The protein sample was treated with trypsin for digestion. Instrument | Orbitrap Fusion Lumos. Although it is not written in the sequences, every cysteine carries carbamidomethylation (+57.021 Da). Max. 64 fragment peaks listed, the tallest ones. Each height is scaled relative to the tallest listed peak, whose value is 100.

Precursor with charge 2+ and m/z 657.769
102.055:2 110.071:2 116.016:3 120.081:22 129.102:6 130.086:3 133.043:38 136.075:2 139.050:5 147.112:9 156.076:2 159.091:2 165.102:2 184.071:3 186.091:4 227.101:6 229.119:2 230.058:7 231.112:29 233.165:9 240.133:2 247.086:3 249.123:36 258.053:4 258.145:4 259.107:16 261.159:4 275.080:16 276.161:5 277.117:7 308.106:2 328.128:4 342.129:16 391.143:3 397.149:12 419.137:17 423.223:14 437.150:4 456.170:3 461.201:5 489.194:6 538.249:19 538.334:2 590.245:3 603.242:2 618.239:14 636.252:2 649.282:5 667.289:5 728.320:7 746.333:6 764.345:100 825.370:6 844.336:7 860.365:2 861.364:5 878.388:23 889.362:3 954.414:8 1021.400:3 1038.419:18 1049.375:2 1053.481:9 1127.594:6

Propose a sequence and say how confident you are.
EFCNPEDFEK
Chance of being right: 0.99

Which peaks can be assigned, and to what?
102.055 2 a1
110.071 2 ?
116.016 3 ?
120.081 22 imm F
129.102 6 y1-H2O
130.086 3 y1-NH3
133.043 38 imm C(cam)
136.075 2 ?
139.050 5 ?
147.112 9 y1
156.076 2 ?
159.091 2 ?
165.102 2 ?
184.071 3 ?
186.091 4 ?
227.101 6 int PE
229.119 2 ?
230.058 7 ?
231.112 29 ?
233.165 9 ?
240.133 2 ?
247.086 3 int CN-CO
249.123 36 a2
258.053 4 ?
258.145 4 y2-H2O
259.107 16 b2-H2O
261.159 4 ?
275.080 16 int CN
276.161 5 ?
277.117 7 b2
308.106 2 int FC
328.128 4 ?
342.129 16 int PED
391.143 3 ?
397.149 12 ?
419.137 17 b3-H2O
423.223 14 y3
437.150 4 b3
456.170 3 int NPED
461.201 5 ?
489.194 6 int PEDF
538.249 19 y4
538.334 2 ?
590.245 3 ?
603.242 2 ?
618.239 14 int PEDFE
636.252 2 ?
649.282 5 y5-H2O
667.289 5 y5
728.320 7 ?
746.333 6 y6-H2O
764.345 100 y6
825.370 6 ?
844.336 7 ?
860.365 2 ?
861.364 5 y7-NH3
878.388 23 y7
889.362 3 ?
954.414 8 ?
1021.400 3 y8-NH3
1038.419 18 y8
1049.375 2 ?
1053.481 9 ?
1127.594 6 ?

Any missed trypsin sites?
It has none.

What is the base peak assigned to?
The peak at m/z 764.345 is the ion y6, which here means the last 6 residues (PEDFEK), charge 1+.

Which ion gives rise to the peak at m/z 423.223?
m/z 423.223 represents y3, namely the last 3 residues (FEK), charge 1+.